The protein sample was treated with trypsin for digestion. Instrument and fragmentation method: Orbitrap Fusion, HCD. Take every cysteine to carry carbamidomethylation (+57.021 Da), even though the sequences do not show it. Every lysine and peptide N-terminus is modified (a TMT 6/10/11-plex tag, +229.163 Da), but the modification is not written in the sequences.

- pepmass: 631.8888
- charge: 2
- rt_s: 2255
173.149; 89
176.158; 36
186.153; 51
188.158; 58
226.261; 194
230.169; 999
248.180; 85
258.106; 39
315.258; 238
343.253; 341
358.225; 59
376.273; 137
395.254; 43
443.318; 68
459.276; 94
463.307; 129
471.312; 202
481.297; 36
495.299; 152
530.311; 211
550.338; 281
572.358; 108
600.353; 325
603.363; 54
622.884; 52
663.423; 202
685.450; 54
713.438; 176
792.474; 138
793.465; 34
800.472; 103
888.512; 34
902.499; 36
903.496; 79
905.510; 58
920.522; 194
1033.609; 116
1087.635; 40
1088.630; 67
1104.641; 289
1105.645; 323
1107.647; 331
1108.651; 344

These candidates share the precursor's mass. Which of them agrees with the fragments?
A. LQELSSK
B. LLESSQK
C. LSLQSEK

Option A: LQELSSK. Matched b and y ions stand at 10 for A, 3 for B and 3 for C.

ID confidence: confident
Peak annotations:
m/z 230.169: cleaved tag
m/z 343.253: b1
m/z 600.353: b3
m/z 550.338: y3
m/z 315.258: a1
m/z 471.312: b2
m/z 663.423: y4
m/z 920.522: y6
m/z 713.438: b4
m/z 376.273: y1
m/z 463.307: y2
m/z 572.358: a3
m/z 800.472: b5
m/z 903.496: y6-NH3
m/z 443.318: a2
m/z 622.884: p-H2O^2
m/z 258.106: internal QE